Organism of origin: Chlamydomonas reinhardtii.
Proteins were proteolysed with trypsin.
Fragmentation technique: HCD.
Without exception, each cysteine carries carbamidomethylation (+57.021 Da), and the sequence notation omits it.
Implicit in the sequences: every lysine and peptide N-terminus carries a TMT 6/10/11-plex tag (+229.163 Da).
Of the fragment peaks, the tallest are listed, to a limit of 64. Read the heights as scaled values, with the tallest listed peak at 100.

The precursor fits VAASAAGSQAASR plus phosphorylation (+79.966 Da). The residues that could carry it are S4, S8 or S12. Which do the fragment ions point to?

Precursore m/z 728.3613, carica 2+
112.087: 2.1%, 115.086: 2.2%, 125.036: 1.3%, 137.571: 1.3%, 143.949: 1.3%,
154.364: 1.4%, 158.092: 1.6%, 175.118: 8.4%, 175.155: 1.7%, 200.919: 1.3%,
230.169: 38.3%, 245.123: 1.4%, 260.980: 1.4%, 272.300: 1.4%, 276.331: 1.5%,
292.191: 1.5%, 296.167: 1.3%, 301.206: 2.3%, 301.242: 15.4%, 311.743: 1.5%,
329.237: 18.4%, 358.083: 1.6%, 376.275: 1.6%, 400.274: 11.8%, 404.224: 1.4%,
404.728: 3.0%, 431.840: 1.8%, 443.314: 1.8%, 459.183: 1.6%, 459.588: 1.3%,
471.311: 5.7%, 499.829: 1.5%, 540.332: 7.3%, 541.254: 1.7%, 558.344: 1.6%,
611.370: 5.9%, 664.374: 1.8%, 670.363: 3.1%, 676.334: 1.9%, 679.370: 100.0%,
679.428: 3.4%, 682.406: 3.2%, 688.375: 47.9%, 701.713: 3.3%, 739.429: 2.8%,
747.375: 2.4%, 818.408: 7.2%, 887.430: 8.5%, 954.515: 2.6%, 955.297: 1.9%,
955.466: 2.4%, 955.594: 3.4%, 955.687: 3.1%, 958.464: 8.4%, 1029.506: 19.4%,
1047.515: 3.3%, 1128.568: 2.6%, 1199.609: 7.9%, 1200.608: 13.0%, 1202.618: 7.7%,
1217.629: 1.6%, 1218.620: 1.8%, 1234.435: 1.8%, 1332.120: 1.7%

VAAS[Phospho]AAGSQAASR, modified at S4. Supporting ion data: y7 at 676.334, y8 at 747.375 and y9 at 818.408. Fit: S4, not S8. The observation of y7 at 676.334, y8 at 747.375 and y9 at 818.408 is consistent with S4 and inconsistent with S12.

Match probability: 0.99
Ions assigned: 679.370: precursor-H3PO4(2+) | 230.169: cleaved tag | 1029.506: y12-H3PO4 | 329.237: b1 | 301.242: a1 | 400.274: b2 | 887.430: y10-H3PO4 | 175.118: y1 | 958.464: y11-H3PO4 | 540.332: b4-H3PO4 | 818.408: y9 | 611.370: b5-H3PO4 | 471.311: b3 | 682.406: b6-H3PO4 | 739.429: b7-H3PO4 | 954.515: b9-H3PO4 | 747.375: y8 | 112.087: immonium R-NH3 | 676.334: y7 | 443.314: a3 | 158.092: y1-NH3 | 404.224: y4 | 245.123: y2-NH3